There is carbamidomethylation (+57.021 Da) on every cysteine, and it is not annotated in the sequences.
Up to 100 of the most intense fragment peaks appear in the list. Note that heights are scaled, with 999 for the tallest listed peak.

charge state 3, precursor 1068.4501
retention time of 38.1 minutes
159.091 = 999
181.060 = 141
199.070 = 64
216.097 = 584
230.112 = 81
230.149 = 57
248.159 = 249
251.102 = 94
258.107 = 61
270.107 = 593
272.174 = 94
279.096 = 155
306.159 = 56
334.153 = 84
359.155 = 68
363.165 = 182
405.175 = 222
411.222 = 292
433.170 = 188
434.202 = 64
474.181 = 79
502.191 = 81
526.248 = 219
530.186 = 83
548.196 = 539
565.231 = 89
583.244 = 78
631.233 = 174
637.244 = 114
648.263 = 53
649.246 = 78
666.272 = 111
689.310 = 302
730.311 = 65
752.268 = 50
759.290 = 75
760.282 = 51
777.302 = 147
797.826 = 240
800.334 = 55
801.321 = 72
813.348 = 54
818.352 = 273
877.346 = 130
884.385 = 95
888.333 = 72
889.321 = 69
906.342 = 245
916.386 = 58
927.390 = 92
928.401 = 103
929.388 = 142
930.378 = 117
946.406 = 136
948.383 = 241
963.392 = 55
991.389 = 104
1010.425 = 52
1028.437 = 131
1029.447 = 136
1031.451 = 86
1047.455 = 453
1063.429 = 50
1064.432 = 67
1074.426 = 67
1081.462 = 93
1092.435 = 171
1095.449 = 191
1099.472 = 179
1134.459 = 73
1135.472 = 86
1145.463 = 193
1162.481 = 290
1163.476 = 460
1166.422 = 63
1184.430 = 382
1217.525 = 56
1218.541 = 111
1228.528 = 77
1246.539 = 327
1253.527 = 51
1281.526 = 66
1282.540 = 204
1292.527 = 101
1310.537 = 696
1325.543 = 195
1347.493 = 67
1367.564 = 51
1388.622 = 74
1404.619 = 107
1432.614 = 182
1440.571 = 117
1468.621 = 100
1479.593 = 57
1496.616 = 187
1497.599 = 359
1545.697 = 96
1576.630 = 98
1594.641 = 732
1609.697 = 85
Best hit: SQFAM[+15.9949]TGDHTAFWIPGDYDTQEYDYTK
Estimated probability: 99%
Other contenders: none found
Calculated mass: 3202.3502 Da | Share of listed intensity explained: 73% | Backbone bonds with an ion: 20 of 26 | Residues the ladder does not order: S1-Q2, M5-H9, T26-K27
Annotated peaks:
mz,ion
159.09,W immonium
1594.64,y13
1310.54,b12
270.11,internal PGD
216.10,b2
548.20,internal PGDYD
1163.48,b11
1047.46,y8
1497.60,y12
1246.54,b12-64
689.31,y5
411.22,y3
1162.48,y9
818.35,y6
248.16,y2
797.83,y13^2
526.25,y4
1282.54,a12
1325.54,y10
1145.46,b11-18
433.17,internal PGDY
1496.62,b13
1432.61,b13-64
363.17,b3
1099.47,b11-64
1092.44,b10
279.10,internal DY
929.39,y7-17
1029.45,y8-18
946.41,y7
1028.44,b10-64
1440.57,y11
991.39,b9
928.40,y7-18
1292.53,b12-18
1468.62,a13
1576.63,y13-18
1545.70,b14-64
251.10,internal DY-28
927.39,b9-64
1135.47,a11
1609.70,b14
334.15,internal FW
230.11,internal TQ
474.18,internal DTQE
649.25,internal PGDYDT
801.32,y6-17
359.16,internal TQE
1074.43,b10-18
434.20,b4
199.07,b2-17
258.11,internal QE
230.15,y2-18
1479.59,b13-17
306.16,internal FW-28
800.33,y6-18
963.39,a9

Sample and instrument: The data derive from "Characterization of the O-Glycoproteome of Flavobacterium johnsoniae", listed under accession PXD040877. Sample species: Flavobacterium johnsoniae UW101. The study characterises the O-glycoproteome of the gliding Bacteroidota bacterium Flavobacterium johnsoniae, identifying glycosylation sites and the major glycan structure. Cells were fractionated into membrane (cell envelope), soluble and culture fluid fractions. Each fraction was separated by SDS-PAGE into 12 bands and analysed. The sample: strain: UW101; material: soluble fraction; extract: SDS-PAGE gel bands, trypsin digest. Digest: trypsin. Run on Orbitrap Fusion Lumos.